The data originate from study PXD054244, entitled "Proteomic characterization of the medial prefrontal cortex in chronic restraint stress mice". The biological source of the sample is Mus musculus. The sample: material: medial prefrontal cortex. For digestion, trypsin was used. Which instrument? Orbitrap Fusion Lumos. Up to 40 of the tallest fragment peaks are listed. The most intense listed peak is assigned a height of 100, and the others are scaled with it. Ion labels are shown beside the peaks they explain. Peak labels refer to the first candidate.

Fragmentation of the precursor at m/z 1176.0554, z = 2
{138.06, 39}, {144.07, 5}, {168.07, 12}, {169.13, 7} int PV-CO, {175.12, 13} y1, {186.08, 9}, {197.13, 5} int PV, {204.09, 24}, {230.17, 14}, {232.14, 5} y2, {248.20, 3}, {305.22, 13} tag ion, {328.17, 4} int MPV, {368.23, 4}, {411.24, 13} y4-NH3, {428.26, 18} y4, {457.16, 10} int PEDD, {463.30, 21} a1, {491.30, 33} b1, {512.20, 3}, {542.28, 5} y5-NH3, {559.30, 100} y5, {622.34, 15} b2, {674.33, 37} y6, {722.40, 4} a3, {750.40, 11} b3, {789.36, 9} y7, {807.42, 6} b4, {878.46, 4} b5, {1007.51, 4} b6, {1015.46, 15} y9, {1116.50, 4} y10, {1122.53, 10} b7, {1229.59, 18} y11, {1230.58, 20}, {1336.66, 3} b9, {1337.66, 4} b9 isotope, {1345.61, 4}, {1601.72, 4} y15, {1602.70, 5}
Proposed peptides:
  [+304.2071]-WMQGAEDLTPEDDMPVGR	99%
Mods: a TMTpro tag on the N-terminus
Molecular formula: C94[13C]7H156N24[15N]2O34S2
Theoretical neutral mass: 2350.0894 Da
Error: +2.9 ppm
Bonds covered: 15 of 17
Precursor neutral mass: 2350.096 Da
Order not shown by the fragments: P10-E11, P15-V16